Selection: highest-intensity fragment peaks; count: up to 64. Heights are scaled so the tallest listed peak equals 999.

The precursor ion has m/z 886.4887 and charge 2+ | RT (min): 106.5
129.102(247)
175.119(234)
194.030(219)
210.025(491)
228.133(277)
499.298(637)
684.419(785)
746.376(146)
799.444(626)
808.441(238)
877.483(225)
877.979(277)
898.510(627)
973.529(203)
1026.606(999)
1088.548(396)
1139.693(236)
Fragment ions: 175.119 = y1+, 499.298 = y4+, 684.419 = y6+, 799.444 = y7+, 898.510 = y8+, 1026.606 = y9+, 1139.693 = y10+, 808.441 = y14++, 228.133 = b3+, 746.376 = b7+, 973.529 = b9+, 1088.548 = b10+, 129.102 = a2+, 877.483 = precursor-H2O++, 877.979 = precursor-NH3++
Possible peptides: {"GVAFEEIKVDGKPQVR": 0.99}
PTMs: none
Molecular formula: C79H130N22O24
Precursor error: +0.0 ppm
Explained intensity: 90%
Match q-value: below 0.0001
Protein match: Glutaredoxin (grxC, Q88CX6)
Location: 26-41
Organism: Pseudomonas putida

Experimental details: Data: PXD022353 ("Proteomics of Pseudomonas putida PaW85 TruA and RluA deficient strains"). The sample is from Pseudomonas putida KT2440. Sample details: strain: PaW85 (KT2440 isogenic); material: whole cells; genotype: wild type; medium: M9 glucose + casamino acids; time: mid-log phase. Protein cleavage by trypsin. Instrument used: LTQ Orbitrap XL.